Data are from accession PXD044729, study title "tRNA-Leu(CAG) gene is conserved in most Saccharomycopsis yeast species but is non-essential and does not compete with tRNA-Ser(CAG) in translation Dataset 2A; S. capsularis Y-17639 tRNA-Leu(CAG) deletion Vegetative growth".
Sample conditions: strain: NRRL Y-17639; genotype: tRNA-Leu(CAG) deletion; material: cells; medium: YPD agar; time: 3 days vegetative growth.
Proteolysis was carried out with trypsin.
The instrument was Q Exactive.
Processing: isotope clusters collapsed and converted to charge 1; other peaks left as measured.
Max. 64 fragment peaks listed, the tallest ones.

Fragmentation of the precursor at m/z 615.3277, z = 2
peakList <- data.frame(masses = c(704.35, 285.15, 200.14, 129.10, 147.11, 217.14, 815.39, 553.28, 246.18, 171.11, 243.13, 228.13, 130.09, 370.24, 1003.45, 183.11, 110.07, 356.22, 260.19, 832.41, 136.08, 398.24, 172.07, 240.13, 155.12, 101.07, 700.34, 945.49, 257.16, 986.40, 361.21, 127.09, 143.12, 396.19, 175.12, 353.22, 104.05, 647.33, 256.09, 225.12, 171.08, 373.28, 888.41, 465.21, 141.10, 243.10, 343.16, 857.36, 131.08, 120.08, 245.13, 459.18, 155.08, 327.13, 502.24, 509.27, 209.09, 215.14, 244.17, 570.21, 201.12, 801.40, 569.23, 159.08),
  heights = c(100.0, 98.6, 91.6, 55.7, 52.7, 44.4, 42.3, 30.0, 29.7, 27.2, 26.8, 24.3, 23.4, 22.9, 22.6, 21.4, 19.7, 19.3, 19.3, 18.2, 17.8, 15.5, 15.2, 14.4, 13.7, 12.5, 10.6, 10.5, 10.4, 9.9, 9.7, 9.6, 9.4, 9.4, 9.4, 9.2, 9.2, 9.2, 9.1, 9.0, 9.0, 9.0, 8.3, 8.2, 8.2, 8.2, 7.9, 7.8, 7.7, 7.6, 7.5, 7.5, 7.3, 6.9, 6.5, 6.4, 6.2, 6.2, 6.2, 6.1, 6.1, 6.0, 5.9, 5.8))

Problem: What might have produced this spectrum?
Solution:
* LGNLQGGTQDVK - 99%

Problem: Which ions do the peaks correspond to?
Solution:
- imm(Q), 101.07
- y(1)-H2O+, 129.10
- y(1)-NH3+, 130.09
- a(2)+, 143.12
- y(1)+, 147.11
- b(2)+, 171.11
- y(2)+, 246.18
- a(3)+, 257.16
- b(3)+, 285.15
- QDV internal, 343.16
- y(3)+, 361.21
- a(4)+, 370.24
- b(4)+, 398.24
- b(5)-NH3+, 509.27
- y(6)+, 647.33
- y(7)+, 704.35
- y(8)-NH3+, 815.39
- y(8)+, 832.41
- y(9)+, 945.49

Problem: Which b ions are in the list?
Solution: b2, b3 and b4.